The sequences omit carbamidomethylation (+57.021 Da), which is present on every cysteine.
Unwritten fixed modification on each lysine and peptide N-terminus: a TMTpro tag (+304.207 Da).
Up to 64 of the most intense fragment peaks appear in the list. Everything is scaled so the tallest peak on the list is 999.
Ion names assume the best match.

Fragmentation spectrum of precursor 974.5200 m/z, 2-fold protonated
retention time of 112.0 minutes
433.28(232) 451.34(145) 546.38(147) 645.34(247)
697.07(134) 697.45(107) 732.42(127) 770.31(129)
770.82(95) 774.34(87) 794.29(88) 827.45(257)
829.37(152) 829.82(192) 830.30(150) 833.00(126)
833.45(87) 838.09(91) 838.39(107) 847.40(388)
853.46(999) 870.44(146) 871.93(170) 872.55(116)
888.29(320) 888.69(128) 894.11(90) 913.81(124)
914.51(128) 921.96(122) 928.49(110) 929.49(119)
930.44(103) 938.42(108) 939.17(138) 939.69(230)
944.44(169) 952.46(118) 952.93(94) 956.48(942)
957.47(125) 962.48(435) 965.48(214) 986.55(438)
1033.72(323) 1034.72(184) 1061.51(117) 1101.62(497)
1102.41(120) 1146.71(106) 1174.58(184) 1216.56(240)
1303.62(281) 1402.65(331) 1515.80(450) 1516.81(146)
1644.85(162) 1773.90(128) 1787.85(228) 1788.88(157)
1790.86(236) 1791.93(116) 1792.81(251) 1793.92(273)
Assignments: 645.34 [y5]; 774.34 [y6 +E]; 986.55 [y8 +VL]; 1101.62 [y9 +D]; 1216.56 [y10 +D]; 1402.65 [y11 +W]; 1515.80 [y12 +L]; 546.38 [b2 +QL]; 732.42 [b3 +W]; 847.40 [b4 +D]; 962.48 [b5 +D]; 1061.51 [b6 +V]; 1174.58 [b7 +L]; 1303.62 [b8 +E]; 1644.85 [b11 +LVE]; 1773.90 [b12 +E]; 870.44 [y7-NH3]; 829.37 [b4-H2O]; 944.44 [b5-H2O]; 433.28 [b1 or y3]; 965.48 [parent-H2O 2+]; 1516.81 [y12 isotope]
Proposed sequence: QLWDDVLELVEER [almost certain, 99%]
Chemical formula: C81[13C]7H139N19[15N]2O28
Bond coverage: 10 of 12
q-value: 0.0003
Protein match: DUF262 domain-containing protein (KY5_6031, A0A291QH59)
Residues: 36-48
Measured neutral mass: 1947.025 Da
Order taken from the database: L9-E11

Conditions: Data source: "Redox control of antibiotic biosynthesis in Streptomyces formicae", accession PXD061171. The sample was prepared from Streptomyces formicae. Biomass from SFM agar (5 days, cellophane) lysed in SDS, chloroform/methanol precipitation, trypsin digestion in SDC, TMT16plex labelling, pooled, high-pH reversed-phase fractionation, LC-MS/MS on Orbitrap Eclipse. Recorded for this sample: material: whole-cell biomass; medium: SFM agar; time: 5 days growth. Proteins were proteolysed with trypsin. Fragment spectra were generated by CID and measured on Orbitrap Eclipse. Fragment tolerance: 0.5 m/z.